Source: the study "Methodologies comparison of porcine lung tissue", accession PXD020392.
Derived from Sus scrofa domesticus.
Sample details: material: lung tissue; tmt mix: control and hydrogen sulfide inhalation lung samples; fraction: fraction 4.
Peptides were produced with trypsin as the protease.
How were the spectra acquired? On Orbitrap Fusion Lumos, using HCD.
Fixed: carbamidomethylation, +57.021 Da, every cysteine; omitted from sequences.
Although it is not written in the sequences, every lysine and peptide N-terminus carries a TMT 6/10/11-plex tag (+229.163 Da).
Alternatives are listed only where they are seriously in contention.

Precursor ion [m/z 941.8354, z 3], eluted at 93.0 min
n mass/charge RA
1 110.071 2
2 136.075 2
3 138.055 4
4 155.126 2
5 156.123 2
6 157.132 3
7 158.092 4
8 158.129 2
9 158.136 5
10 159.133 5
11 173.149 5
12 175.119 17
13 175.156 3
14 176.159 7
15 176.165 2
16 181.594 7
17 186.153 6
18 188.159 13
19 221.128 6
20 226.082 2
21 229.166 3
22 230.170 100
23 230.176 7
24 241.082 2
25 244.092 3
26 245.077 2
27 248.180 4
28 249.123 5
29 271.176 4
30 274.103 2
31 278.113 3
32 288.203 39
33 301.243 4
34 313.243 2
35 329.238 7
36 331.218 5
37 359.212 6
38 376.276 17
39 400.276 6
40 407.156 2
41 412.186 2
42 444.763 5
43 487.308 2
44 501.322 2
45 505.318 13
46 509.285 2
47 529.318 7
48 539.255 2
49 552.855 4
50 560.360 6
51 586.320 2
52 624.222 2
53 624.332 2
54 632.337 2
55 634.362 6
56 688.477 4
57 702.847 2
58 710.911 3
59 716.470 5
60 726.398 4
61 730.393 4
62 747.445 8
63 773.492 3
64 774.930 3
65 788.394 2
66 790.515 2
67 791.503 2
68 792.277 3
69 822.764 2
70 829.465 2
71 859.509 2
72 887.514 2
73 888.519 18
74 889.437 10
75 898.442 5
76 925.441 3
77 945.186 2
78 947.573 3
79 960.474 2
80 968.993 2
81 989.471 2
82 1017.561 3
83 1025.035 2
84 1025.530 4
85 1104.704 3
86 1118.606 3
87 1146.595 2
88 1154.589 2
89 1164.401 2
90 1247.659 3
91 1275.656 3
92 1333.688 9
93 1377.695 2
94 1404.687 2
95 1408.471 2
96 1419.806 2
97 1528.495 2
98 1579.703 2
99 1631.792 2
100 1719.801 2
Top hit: EKGDEEEEGEEKLEEK
Posterior probability: 0.99
Not ruled out: n/a
Error: -0.0 ppm; Matched intensity: 43%; Cleavages seen: 13 of 15; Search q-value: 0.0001; Observed mass: 2822.484 Da; Order taken from the database: G9-E11
Peak annotations: 230.170 -> cleaved tag, 331.218 -> a1, 359.212 -> b1, 376.276 -> y1, 444.763 -> b4++, 487.308 -> y2-H2O, 505.318 -> y2, 509.285 -> b5++, 552.855 -> y5++, 634.362 -> y3, 688.477 -> a2, 702.847 -> b8++, 716.470 -> b2, 747.445 -> y4, 773.492 -> b3, 774.930 -> y9++, 888.519 -> b4, 1017.561 -> b5, 1104.704 -> y5, 1118.606 -> a6, 1146.595 -> b6, 1247.659 -> a7, 1275.656 -> b7, 1404.687 -> b8, 1419.806 -> y8, 1719.801 -> b11